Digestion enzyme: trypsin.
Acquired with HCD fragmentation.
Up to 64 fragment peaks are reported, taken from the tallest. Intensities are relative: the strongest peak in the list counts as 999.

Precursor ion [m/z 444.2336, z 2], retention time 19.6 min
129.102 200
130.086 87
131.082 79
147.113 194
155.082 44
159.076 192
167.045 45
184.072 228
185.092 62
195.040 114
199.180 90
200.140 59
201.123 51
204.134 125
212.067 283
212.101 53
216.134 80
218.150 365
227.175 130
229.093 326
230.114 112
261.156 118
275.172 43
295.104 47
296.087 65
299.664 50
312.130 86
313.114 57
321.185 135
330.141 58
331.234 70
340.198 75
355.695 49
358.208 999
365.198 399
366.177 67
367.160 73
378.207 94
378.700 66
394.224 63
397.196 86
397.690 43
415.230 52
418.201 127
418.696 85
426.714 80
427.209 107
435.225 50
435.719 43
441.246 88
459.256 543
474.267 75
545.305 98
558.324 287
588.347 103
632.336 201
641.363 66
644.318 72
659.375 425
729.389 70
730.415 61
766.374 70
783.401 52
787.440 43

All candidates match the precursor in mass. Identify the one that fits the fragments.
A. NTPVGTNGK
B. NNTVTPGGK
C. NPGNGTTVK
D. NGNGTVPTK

B: NNTVTPGGK.

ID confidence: firm, 99%
Assignments: 147.113 y1, 204.134 y2, 261.156 y3, 358.208 y4, 459.256 y5, 558.324 y6, 659.375 y7, 229.093 b2, 330.141 b3, 129.102 y1-18, 130.086 y1-17, 340.198 y4-18, 441.246 y5-18, 641.363 y7-18, 321.185 y7-18(2+), 378.207 y8-18(2+), 378.700 y8-17(2+), 212.067 b2-17, 312.130 b3-18, 313.114 b3-17, 435.225 parent-18(2+), 435.719 parent-17(2+), 155.082 int(PG), 201.123 int(TV), 212.101 int(PGG)